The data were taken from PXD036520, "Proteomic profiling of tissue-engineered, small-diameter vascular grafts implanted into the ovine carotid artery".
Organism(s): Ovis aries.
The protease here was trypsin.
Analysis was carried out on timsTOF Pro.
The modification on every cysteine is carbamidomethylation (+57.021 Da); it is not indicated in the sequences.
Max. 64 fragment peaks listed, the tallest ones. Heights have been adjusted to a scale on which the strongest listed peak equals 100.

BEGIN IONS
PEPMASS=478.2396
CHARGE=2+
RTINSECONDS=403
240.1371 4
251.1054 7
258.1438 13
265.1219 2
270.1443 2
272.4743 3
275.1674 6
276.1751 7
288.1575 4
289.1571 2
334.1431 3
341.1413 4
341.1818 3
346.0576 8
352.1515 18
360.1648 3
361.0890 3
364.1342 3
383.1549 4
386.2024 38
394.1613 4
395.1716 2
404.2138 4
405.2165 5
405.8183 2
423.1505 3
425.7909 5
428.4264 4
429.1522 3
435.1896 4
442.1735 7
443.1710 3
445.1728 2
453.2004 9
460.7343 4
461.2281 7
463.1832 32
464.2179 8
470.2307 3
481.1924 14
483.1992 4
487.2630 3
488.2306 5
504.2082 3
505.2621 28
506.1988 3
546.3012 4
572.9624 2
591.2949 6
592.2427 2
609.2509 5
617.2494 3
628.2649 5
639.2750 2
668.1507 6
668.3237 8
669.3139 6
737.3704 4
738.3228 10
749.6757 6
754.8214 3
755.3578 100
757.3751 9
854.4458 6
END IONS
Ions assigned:
  258.14 y2-17
  270.14 b3-18
  288.16 b3
  352.15 internal-SYT
  386.20 y3-18
  394.16 internal-YTE
  404.21 y3
  481.19 internal-SYTE
  488.23 y4-17
  505.26 y4
  668.32 y5
  738.32 y6-17
  755.36 y6
Assignment: TVSYTEQK
Assignment confidence: 99%
Lower-ranked matches: nothing close
PTMs: none
Elemental formula: C41H66N10O16
Mass error: -1.2 ppm
Share of listed intensity explained: 50%
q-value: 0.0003
Order taken from the database: T1-V2, E6-K8